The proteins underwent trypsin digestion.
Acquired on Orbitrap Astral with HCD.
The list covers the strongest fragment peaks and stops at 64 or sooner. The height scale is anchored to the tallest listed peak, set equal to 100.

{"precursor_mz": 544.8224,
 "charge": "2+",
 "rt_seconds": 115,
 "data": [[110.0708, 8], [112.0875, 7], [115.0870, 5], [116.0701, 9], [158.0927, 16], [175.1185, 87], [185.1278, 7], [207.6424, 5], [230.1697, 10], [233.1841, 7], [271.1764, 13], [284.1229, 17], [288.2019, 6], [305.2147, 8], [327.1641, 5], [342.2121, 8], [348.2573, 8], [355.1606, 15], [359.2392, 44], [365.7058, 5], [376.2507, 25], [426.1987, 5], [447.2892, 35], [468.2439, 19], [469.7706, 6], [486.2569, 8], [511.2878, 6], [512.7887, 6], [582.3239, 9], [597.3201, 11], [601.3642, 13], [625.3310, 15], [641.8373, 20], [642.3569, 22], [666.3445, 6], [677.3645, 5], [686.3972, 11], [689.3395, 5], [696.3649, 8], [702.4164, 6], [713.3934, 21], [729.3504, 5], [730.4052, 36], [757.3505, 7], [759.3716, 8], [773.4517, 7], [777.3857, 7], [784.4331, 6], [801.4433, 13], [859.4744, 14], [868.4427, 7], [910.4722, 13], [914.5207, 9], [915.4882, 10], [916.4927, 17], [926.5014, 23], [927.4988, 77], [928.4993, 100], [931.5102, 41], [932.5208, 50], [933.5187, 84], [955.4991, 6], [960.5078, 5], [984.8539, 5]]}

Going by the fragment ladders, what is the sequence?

A precursor at m/z 544.8224 with charge 2+ means a neutral mass of 1087.630 Da.

Reading from the C-terminal end, the y series starts at water plus a proton (19.018):
y1 175.1185: +156.1007 = R
y2 288.2019: +113.0834 = L/I
y3 359.2392: +71.0373 = A
y ion 642.3569: +283.1177 = possibly P + W (order not shown)
y ion 713.3934: +71.0365 = A
Mass difference, last y ion to MH+: 375.24 = A with the terminal +304.21

In the b series, reading runs from the N-terminus and begins at a proton (1.007):
b1 376.2507: +375.2434 = A with the terminal +304.21
b2 447.2892: +71.0385 = A
b4 601.3642: +154.0750 = possibly G + P (order not shown)
b5 730.4052: +129.0410 = E
b6 801.4433: +71.0381 = A
b7 914.5207: +113.0774 = L/I
Between the last b ion and the whole peptide (MH+ - H2O): 156.11 = R

Reading, N- to C-terminus: [TMTpro]-AA(154.0750 Da)EALR (unresolved stretches are given as masses). L stands for leucine or isoleucine, which have the same mass.

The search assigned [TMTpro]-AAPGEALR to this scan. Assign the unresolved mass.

PG weighs 154.074, for the gap of 154.0750.
Whole peptide: calculated 1087.631 Da, measured 1087.630.

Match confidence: 0.99
Peak assignments: 175.12 = y1 | 359.24 = y3 | 730.41 = b5 | 447.29 = b2 | 376.25 = b1 | 642.36 = y6 | 713.39 = y7 | 468.24 = int(PGEAL) | 284.12 = int(PGE) | 158.09 = y1-NH3 | 625.33 = y6-NH3 | 355.16 = int(APGE) | 801.44 = b6 | 271.18 = y2-NH3 | 601.36 = b4 | 914.52 = b7 | 342.21 = y3-NH3 | 348.26 = a1 | 305.21 = intact tag | 696.36 = y7-NH3 | 112.09 = imm. R-NH3 | 773.45 = a6 | 288.20 = y2